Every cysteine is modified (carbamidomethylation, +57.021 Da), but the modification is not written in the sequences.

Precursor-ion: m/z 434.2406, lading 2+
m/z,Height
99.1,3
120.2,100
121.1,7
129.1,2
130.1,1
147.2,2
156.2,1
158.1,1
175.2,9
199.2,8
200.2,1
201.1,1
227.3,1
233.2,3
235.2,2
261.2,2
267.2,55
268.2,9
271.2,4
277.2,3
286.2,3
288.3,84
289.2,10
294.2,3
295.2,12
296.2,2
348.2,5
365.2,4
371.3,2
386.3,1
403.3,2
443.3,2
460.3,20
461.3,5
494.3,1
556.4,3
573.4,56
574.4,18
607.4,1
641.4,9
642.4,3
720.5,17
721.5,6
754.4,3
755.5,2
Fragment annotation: 175.2 is y1 | 288.3 is y2 | 403.3 is y3 | 460.3 is y4 | 573.4 is y5 | 720.5 is y6 | 295.2 is b2 | 271.2 is y2-NH3 | 556.4 is y5-NH3 | 277.2 is b2-H2O | 267.2 is a2 | 461.3 is y4 iso1 | 574.4 is y5 iso1 | 721.5 is y6 iso1
Shortlist:
1. FFIGDIR (99%)
Calculated mass: 866.4650 Da; Bond coverage: 6 of 6; Protein: Polysaccharide biosynthesis protein CapD (Nmar_0146, A9A1S5); Position in protein: 56-62

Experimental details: The specimen is from Nitrosopumilus maritimus SCM1. Experimental condition: strain: SCM1; material: whole cells; medium: trace metal clean medium with 1 mM ammonia. Protease for the digest: trypsin. The instrument used was Orbitrap Fusion. The fragment scans are low resolution (about ±0.5 m/z).